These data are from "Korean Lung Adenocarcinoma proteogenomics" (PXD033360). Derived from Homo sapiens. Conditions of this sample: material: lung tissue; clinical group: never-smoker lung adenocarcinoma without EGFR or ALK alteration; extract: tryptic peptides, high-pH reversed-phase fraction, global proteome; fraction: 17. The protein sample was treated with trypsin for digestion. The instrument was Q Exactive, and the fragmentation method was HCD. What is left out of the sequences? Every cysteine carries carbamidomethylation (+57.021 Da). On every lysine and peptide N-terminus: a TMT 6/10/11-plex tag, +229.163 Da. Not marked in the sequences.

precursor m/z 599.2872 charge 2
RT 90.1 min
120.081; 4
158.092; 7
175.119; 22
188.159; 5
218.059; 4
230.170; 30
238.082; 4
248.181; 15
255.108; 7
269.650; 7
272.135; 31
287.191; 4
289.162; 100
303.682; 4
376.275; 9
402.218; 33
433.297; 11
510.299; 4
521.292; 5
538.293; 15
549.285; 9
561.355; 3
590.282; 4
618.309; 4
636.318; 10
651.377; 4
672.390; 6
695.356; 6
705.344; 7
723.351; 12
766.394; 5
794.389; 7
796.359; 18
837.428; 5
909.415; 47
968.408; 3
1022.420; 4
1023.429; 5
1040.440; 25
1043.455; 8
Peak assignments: {"175.119": "y1", "289.162": "y2", "796.359": "y7", "287.191": "b1", "402.218": "b2", "549.285": "b3", "636.318": "b4", "723.351": "b5", "794.389": "b6", "909.415": "b7", "158.092": "y1-NH3", "272.135": "y2-NH3", "618.309": "b4-H2O", "705.344": "b5-H2O", "521.292": "a3", "695.356": "a5", "766.394": "a6", "590.282": "parent-H2O²⁺", "120.081": "imm F", "230.170": "tag ion"}
Candidates:
- GDFSSAN[Deamidated]NR (99%)
Elemental formula: C46[13C]4H77N14[15N]O19 | Explained intensity: 71% | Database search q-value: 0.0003 | Source protein: Fibrinogen alpha chain (FGA, P02671) | Organism: Homo sapiens